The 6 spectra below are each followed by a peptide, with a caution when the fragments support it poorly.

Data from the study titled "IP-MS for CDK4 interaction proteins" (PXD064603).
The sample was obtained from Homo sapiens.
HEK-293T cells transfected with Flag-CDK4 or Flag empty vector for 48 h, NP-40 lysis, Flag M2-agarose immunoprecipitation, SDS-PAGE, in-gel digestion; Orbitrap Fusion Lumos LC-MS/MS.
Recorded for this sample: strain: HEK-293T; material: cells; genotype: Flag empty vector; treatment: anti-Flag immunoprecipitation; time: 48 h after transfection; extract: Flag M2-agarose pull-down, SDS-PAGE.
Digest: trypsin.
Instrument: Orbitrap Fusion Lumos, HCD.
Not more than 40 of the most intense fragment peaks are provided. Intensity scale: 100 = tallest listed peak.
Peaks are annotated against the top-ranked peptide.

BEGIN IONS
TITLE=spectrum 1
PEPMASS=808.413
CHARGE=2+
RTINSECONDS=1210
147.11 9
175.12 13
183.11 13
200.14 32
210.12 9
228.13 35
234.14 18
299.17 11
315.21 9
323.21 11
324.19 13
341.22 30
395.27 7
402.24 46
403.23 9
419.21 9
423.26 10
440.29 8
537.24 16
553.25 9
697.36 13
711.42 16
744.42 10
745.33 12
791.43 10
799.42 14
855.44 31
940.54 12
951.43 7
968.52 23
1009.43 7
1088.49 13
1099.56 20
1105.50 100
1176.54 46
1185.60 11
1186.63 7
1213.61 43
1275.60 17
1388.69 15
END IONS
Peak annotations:
1105.50 → y11
1176.54 → y12
228.13 → b2
200.14 → a2
341.22 → b3
1275.60 → y13
537.24 → y4
1388.69 → y14
799.42 → precursor-H2O++
324.19 → b3-NH3
323.21 → b3-H2O
423.26 → b4-NH3
147.11 → y1
553.25 → y11++
210.12 → b2-H2O
440.29 → b4
951.43 → y9
Top candidate: QVLVAPGNAGTAC(+57.02)SE(+14.02)K
Confidence: 40%
Runners-up: anything else - 60%

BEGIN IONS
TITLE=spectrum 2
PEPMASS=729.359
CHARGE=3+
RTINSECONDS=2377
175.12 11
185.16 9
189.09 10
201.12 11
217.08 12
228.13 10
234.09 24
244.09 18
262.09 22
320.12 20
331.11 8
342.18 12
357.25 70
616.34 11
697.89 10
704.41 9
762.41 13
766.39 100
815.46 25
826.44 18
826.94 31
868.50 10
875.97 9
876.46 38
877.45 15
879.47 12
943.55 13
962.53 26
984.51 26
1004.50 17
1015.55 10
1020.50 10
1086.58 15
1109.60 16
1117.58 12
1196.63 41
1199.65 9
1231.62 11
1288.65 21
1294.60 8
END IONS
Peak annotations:
320.12 → b3
877.45 → y14++
1020.50 → b17++
Top candidate: FGDLDEQEFVYKE(+57.02)PAITK
Confidence: 10%
Runners-up: FGDLD(+57.02)EQEFVYKEPAITK - 10%; FGDLDEQE(+57.02)FVYKEPAITK - 10%; FGDLDE(+57.02)QEFVYKEPAITK - 5%; anything else - 65%

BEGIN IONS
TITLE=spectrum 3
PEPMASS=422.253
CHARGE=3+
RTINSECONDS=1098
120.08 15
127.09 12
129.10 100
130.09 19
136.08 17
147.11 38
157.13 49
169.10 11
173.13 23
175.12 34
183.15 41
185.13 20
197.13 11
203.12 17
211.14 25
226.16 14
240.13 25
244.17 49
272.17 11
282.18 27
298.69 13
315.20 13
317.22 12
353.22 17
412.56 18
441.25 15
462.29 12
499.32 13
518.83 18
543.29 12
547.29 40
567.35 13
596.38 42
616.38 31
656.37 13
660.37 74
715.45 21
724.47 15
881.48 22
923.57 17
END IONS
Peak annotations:
129.10 → y1-H2O
244.17 → y2
596.38 → y6
147.11 → y1
282.18 → PLA internal
130.09 → y1-NH3
518.83 → y10++
923.57 → y9
353.22 → PALA internal
724.47 → y7
226.16 → y2-H2O
298.69 → y6++
567.35 → y11++
499.32 → y5
315.20 → y3
462.29 → y9++
Top candidate: MPLAQKPALAPK
Confidence: 99%
Mods: none; Elemental formula: C58H101N15O14S; Calculated mass: 1263.7373 Da; Cleavages seen: 9 of 11; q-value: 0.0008; Protein match: Capping protein-inhibiting regulator of actin dynamics (CRACD, Q6ZU35); Location: 955-966

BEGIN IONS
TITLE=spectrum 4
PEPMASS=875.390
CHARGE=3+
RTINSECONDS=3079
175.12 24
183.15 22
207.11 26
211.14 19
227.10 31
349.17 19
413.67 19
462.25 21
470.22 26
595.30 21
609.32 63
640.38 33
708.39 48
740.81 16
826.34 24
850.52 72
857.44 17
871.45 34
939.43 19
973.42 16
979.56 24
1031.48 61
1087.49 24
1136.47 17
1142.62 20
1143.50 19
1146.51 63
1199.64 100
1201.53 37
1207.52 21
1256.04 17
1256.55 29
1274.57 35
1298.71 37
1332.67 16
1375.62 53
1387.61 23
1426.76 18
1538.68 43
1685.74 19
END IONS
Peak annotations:
609.32 → y4
1146.51 → y8
1031.48 → y7
1375.62 → y10
708.39 → y5
1538.68 → y11
1274.57 → y9
871.45 → y6
227.10 → PE internal
1256.55 → y9-H2O
470.22 → b8++
175.12 → y1
183.15 → a2
1207.52 → y18++
462.25 → y3
939.43 → b8
1685.74 → y12
349.17 → y2
211.14 → b2
1256.04 → y19++
Top candidate: LPEEEFGHFYTQDC(+57.02)YVFLC(+71.04)R
Confidence: 90%
Mods: carbamidomethylation on C14 and propionamide on C19; Elemental formula: C120H166N28O35S2; Calculated mass: 2623.1512 Da; Cleavages seen: 14 of 19; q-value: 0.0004; Protein match: Protein flightless-1 homolog (FLII, Q13045); Location: 920-939

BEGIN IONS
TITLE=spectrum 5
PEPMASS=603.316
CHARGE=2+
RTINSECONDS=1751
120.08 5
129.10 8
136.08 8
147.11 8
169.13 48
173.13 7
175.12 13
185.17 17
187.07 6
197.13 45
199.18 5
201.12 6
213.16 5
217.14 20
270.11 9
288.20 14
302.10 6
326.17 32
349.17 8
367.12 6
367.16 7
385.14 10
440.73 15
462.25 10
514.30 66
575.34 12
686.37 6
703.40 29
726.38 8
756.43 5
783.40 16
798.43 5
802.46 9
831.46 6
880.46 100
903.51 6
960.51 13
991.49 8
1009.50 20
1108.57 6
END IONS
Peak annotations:
880.46 → y8
514.30 → y4
169.13 → a2
197.13 → b2
326.17 → b3
1009.50 → y9
783.40 → y7
440.73 → y8++
288.20 → y2
175.12 → y1
270.11 → GPD internal
991.49 → y9-H2O
726.38 → y6
367.16 → PGPD internal
1108.57 → y10
Top candidate: PVEPGPDPELR
Confidence: 90%
Mods: none; Elemental formula: C53H84N14O18; Calculated mass: 1204.6088 Da; Cleavages seen: 8 of 10; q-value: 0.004; Protein match: Reduced folate transporter (SLC19A1, P41440); Location: 13-23; Peptide ends: one end was not made by the enzyme

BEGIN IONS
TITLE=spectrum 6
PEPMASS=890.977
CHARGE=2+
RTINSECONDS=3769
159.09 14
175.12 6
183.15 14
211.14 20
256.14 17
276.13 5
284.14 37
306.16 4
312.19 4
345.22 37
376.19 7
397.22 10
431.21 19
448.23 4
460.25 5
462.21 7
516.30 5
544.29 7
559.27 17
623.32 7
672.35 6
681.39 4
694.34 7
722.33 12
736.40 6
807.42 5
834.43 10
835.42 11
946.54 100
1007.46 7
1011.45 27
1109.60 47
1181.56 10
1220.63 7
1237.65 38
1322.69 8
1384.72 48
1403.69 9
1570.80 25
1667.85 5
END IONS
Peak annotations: nothing assigned
Top candidate: not identified